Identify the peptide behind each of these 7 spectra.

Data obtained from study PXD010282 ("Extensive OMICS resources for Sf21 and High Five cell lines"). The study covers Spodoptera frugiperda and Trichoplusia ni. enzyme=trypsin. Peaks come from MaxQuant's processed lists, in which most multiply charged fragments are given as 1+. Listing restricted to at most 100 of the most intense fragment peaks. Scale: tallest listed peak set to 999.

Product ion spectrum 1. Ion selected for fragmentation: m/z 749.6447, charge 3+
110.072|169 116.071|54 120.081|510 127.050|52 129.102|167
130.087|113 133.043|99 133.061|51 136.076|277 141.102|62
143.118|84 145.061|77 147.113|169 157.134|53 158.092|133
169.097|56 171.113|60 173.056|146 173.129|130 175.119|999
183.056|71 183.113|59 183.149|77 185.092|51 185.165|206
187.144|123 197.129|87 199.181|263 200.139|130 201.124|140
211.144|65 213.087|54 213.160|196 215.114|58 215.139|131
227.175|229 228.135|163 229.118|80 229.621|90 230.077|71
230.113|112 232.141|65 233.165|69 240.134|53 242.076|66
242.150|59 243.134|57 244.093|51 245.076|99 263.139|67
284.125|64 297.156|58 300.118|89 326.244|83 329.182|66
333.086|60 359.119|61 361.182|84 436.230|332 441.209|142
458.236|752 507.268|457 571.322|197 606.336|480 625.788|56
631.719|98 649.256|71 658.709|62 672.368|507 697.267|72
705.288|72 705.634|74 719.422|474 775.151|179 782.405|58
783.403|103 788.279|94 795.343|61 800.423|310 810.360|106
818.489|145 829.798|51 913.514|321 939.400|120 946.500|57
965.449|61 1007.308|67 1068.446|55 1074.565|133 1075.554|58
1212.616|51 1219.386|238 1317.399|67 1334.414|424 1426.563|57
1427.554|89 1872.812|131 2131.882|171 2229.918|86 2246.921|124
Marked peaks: y1 at 175.12, y3 at 361.18, y4 at 458.24, y4^2 at 229.62, y5 at 571.32, y6 at 672.37, y7 at 800.42, y8 at 913.51, y11 at 1212.62, y16 at 1872.81, y19 at 2131.88, b2 at 173.06, b7 at 775.15, b11 at 1219.39, b12 at 1334.41, y1-NH3 at 158.09, y4-NH3 at 441.21, y7-NH3 at 783.40, b3-H2O at 242.08, a2 at 145.06, precursor at 2246.92, int(PAD) at 284.13, int(PSD) at 300.12, imm. F at 120.08, imm. C(cam) at 133.04
Putative IDs:
* DGSDC[Carbamidomethyl]SDLFPSDLQTLPADR + a calcium ion in place of two protons (+37.947 Da) (site open) (0.90)

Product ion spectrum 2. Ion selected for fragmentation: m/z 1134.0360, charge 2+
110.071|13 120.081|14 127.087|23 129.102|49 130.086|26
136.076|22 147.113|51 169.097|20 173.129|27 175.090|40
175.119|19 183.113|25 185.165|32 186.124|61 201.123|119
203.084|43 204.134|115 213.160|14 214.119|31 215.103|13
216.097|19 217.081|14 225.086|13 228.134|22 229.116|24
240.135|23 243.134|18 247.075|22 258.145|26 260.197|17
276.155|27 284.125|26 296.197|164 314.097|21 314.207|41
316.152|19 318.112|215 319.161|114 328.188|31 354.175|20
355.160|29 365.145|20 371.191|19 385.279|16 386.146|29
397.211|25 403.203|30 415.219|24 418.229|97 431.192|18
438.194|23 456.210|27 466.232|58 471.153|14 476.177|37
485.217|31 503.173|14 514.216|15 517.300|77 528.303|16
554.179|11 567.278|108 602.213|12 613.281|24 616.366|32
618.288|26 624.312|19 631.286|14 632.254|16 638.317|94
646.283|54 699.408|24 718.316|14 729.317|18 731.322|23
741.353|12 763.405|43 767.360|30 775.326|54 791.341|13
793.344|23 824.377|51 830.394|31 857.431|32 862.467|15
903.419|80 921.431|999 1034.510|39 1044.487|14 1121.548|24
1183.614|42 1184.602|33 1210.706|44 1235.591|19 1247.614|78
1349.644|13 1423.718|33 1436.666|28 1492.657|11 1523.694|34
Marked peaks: y1 at 147.11, y2 at 276.16, y3 at 466.23, y4 at 567.28, y5 at 638.32, y6 at 767.36, y7 at 824.38, y8 at 921.43, y9 at 1034.51, y10 at 1121.55, y11 at 1235.59, y12 at 1349.64, y13 at 1436.67, y14 at 1523.69, b2 at 201.12, b3 at 314.21, b5 at 528.30, y1-H2O at 129.10, y1-NH3 at 130.09, y2-H2O at 258.15, y8-H2O at 903.42, b2-H2O at 183.11, b3-H2O at 296.20, a2 at 173.13, int(LV-CO) at 185.17, int(LV) at 213.16, int(VD) at 215.10, int(SE) at 217.08, int(PGE) at 284.13, int(LVD) at 328.19, int(PGEA) at 355.16, int(IPGE) at 397.21, int(SLVD) at 415.22, int(PGEAT) at 456.21, int(PGEATW[Trp->Kynurenin]) at 646.28
Putative IDs:
* ISLVDSESSNNSIPGEATW[Trp->Kynurenin]EK (0.90)

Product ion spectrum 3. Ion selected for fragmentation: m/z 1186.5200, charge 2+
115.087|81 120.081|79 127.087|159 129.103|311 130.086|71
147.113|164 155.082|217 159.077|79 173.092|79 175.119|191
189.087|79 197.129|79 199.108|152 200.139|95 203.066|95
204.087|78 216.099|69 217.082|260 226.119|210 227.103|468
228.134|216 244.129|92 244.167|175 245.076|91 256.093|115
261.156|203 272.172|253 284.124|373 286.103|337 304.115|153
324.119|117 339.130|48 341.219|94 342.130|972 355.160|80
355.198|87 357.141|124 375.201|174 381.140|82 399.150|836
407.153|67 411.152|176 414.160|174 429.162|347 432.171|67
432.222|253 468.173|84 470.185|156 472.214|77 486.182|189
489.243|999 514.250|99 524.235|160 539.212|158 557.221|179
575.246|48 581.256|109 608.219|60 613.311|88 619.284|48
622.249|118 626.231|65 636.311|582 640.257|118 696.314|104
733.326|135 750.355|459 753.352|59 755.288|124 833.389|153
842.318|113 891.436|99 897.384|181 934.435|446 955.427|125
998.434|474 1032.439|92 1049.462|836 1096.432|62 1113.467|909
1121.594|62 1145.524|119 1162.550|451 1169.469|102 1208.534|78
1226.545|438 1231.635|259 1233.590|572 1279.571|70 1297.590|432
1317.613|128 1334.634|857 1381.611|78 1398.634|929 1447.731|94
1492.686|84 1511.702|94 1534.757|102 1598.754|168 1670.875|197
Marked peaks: y1 at 147.11, y2 at 261.16, y3 at 375.20, y4 at 432.22, y5 at 489.24, y6 at 636.31, y7 at 750.36, y8 at 897.38, y9 at 998.43, y10 at 1113.47, y11 at 1226.55, y12 at 1297.59, y13 at 1398.63, y14 at 1511.70, y15 at 1598.75, b2 at 217.08, b3 at 304.12, b5 at 432.17, y1-H2O at 129.10, y1-NH3 at 130.09, y2-NH3 at 244.13, y5-NH3 at 472.21, y6-NH3 at 619.28, y7-NH3 at 733.33, y8-CH4SO at 833.39, y9-CH4SO at 934.44, y10-CH4SO at 1049.46, y10-NH3 at 1096.43, y11-CH4SO at 1162.55, y11-H2O at 1208.53, y12-CH4SO at 1233.59, y12-H2O at 1279.57, y13-CH4SO at 1334.63, y13-NH3 at 1381.61, y15-CH4SO at 1534.76, b3-H2O at 286.10, b4-H2O at 357.14, b5-H2O at 414.16, b7-H2O at 640.26, b8-H2O at 755.29, b9-H2O at 842.32, a2 at 189.09, int(GP-CO) at 127.09, int(GP) at 155.08, int(SA) at 159.08, int(TA) at 173.09, int(PE-CO) at 199.11, int(DS) at 203.07, int(SAG) at 216.10, int(AGP) at 226.12, int(PE) at 227.10, int(ED) at 245.08, int(GPE) at 284.12, int(PED-H2O) at 324.12, int(PED) at 342.13, int(AGPE) at 355.16, int(GPED) at 399.15, int(PEDS) at 429.16, imm. F at 120.08
Putative IDs:
* TDSAGPEDSITAIDTM[Oxidation]NFGGNNK as its M+1 isotope (0.99)

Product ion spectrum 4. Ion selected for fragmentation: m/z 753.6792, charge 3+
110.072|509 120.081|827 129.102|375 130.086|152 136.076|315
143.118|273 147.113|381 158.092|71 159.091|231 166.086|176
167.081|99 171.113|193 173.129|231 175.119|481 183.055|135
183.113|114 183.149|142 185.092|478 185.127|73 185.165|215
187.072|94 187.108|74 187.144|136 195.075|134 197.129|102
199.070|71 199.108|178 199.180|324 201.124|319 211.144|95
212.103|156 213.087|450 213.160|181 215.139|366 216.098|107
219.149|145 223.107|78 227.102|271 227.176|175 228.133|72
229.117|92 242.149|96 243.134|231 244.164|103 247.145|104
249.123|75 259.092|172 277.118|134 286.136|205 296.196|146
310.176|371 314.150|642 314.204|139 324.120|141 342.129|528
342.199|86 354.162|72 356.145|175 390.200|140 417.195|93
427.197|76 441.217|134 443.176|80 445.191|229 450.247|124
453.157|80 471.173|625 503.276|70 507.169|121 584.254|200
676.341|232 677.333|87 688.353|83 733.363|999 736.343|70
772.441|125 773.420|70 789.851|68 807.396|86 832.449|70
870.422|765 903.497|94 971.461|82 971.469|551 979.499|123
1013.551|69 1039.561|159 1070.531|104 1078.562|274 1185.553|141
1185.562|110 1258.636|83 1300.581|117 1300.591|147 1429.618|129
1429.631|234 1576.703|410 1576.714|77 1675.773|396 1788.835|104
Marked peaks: y1 at 175.12, y3 at 450.25, y5 at 676.34, y6 at 733.36, y7 at 870.42, y8 at 971.47, y9 at 1070.53, y10 at 1185.56, y11 at 1300.59, y12 at 1429.63, y13 at 1576.70, y14 at 1675.77, b2 at 213.09, b3 at 342.13, b4 at 471.17, b5 at 584.25, y1-NH3 at 158.09, y7-NH3^2 at 427.20, b2-H2O at 195.08, b3-H2O at 324.12, b4-H2O at 453.16, a2 at 185.09, a4 at 443.18, int(VT-CO) at 173.13, int(VT-H2O) at 183.11, int(IV-CO) at 185.17, int(PE-CO) at 199.11, int(VT) at 201.12, int(IV) at 213.16, int(EI-CO) at 215.14, int(VF-CO) at 219.15, int(PE) at 227.10, int(EI) at 243.13, int(VF) at 247.15, int(FE-CO) at 249.12, int(EE) at 259.09, int(FE) at 277.12, int(PEE) at 356.15, int(FEDD) at 507.17, imm. H at 110.07, imm. F at 120.08
Putative IDs:
* DPEEIVFEDDVTHGPEFQR (0.99)

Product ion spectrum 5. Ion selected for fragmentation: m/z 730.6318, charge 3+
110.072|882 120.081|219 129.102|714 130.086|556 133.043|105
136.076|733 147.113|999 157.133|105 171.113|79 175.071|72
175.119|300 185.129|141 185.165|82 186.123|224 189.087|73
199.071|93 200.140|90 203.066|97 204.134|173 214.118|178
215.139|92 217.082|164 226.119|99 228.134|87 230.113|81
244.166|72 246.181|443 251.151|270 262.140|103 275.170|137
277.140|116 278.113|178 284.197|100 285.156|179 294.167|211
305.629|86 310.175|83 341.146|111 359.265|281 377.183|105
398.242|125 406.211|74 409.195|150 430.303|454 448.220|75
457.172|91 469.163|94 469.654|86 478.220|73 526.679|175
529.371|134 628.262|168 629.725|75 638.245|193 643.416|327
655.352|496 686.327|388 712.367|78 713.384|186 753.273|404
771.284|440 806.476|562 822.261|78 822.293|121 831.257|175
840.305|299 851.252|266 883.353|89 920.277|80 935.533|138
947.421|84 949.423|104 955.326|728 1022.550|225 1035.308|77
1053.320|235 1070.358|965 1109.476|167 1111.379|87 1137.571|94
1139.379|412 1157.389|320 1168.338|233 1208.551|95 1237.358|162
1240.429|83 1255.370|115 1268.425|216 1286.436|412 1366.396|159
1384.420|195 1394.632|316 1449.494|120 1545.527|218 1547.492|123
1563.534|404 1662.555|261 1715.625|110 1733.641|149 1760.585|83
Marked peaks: y1 at 147.11, y2 at 246.18, y3 at 359.27, y4 at 430.30, y5 at 529.37, y6 at 643.42, y7 at 806.48, y9 at 1022.55, y10 at 1137.57, b2 at 294.17, b3 at 409.20, b6 at 851.25, b8 at 1053.32, b9 at 1168.34, b10 at 1255.37, b11 at 1384.42, b12 at 1547.49, b13^2 at 831.26, b14 at 1760.59, y1-H2O at 129.10, y1-NH3 at 130.09, b2-NH3 at 277.14, b4-H3PO4 at 478.22, b5-H3PO4 at 638.25, b6-H3PO4 at 753.27, b7-H3PO4 at 840.31, b7-H2O at 920.28, b8-H3PO4 at 955.33, b8-H2O at 1035.31, b9-H3PO4 at 1070.36, b10-H3PO4 at 1157.39, b10-H2O at 1237.36, b11-H3PO4 at 1286.44, b11-H2O at 1366.40, b12-H3PO4 at 1449.49, b13-H3PO4 at 1563.53, b13-H2O^2 at 822.26, b15-H3PO4 at 1733.64, int(AL-CO) at 157.13, int(VA) at 171.11, int(DS-CO) at 175.07, int(AL) at 185.13, int(NV-CO) at 186.12, int(SE-CO) at 189.09, int(SE-H2O) at 199.07, int(DS) at 203.07, int(NV) at 214.12, int(SE) at 217.08, int(YN) at 278.11, int(VAL) at 284.20, int(NVA) at 285.16, int(YNV) at 377.18, int(NVAL) at 398.24, int(YNVA) at 448.22, imm. H at 110.07, imm. C(cam) at 133.04, imm. Y at 136.08
Putative IDs:
* HRDS[Phospho]C[Carbamidomethyl]DSDDSEYNVALVK (0.90)
* HRDSC[Carbamidomethyl]DS[Phospho]DDSEYNVALVK (0.05)
Positional isomers that this scan does not fully resolve.

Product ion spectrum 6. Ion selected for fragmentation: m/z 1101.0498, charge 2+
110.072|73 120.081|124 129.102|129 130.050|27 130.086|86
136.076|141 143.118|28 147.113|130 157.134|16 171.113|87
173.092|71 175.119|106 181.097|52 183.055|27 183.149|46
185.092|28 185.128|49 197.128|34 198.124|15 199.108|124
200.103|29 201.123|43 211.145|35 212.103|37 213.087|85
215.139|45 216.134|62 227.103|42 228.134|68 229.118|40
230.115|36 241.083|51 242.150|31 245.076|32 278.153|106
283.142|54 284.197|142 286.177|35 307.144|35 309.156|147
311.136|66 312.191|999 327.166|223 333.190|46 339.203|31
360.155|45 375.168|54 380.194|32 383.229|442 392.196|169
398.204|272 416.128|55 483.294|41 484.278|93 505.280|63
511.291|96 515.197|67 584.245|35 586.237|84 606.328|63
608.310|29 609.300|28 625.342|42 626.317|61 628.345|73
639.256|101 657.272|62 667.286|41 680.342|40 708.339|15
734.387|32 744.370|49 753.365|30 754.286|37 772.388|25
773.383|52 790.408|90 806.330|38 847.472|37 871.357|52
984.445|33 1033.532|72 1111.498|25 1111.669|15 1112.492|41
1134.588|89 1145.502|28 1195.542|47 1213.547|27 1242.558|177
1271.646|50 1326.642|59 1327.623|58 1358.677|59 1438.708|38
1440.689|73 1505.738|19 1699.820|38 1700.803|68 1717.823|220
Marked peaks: y1 at 147.11, y2 at 278.15, y3 at 392.20, y4 at 505.28, y5 at 606.33, y6 at 734.39, y7 at 847.47, y9 at 1033.53, y10 at 1134.59, y11 at 1271.65, y12 at 1358.68, y13 at 1505.74, y15 at 1717.82, b2 at 199.11, b3 at 312.19, b4 at 383.23, b5 at 484.28, y1-H2O at 129.10, y1-NH3 at 130.09, y3-NH3 at 375.17, y13-H2O^2 at 744.37, y15-H2O at 1699.82, y15-NH3 at 1700.80, b2-H2O at 181.10, a2 at 171.11, a3 at 284.20, int(LA-CO) at 157.13, int(AT) at 173.09, int(PD-CO) at 185.09, int(LA) at 185.13, int(TL-H2O) at 197.13, int(QT-H2O) at 212.10, int(PD) at 213.09, int(TL) at 215.14, int(LN) at 228.13, int(QT) at 230.12, int(LQ) at 242.15, int(LAT) at 286.18, int(PDF) at 360.16, int(PDFSH) at 584.25, imm. H at 110.07, imm. F at 120.08
Putative IDs:
* [Formyl]-GILATPDFSHTGELQTLNMK (0.90)

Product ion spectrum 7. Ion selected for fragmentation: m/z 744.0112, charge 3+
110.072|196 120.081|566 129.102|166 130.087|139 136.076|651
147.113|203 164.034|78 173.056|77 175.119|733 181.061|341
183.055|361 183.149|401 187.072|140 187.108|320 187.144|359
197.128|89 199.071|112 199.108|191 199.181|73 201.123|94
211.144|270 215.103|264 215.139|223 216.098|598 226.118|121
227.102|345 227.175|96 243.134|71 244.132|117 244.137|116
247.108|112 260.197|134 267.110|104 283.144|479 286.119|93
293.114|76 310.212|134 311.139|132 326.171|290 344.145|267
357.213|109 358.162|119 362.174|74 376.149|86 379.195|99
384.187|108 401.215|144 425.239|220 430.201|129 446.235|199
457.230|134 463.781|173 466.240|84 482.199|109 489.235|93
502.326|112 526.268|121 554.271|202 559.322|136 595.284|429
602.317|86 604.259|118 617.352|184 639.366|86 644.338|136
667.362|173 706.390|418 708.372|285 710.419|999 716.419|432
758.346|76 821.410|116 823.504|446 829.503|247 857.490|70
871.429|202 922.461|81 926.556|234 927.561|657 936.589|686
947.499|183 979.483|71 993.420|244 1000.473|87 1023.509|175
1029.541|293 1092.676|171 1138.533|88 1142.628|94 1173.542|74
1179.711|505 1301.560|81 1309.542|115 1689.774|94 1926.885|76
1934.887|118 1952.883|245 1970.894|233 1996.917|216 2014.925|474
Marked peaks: y1 at 175.12, y4 at 446.24, y5 at 559.32, y6 at 706.39, y7 at 821.41, y8 at 922.46, y9 at 1023.51, y10 at 1138.53, y15 at 1689.77, y18 at 2014.93, b2 at 216.10, b9 at 993.42, y18-H2O at 1996.92, b2-NH3 at 199.07, int(PEV) at 326.17, int(PEVV) at 425.24, imm. F at 120.08
Putative IDs:
* SQPEVVLSDVDTTDFLAAER, carrying a calcium ion in place of two protons (+37.947 Da) at an undetermined site (0.90)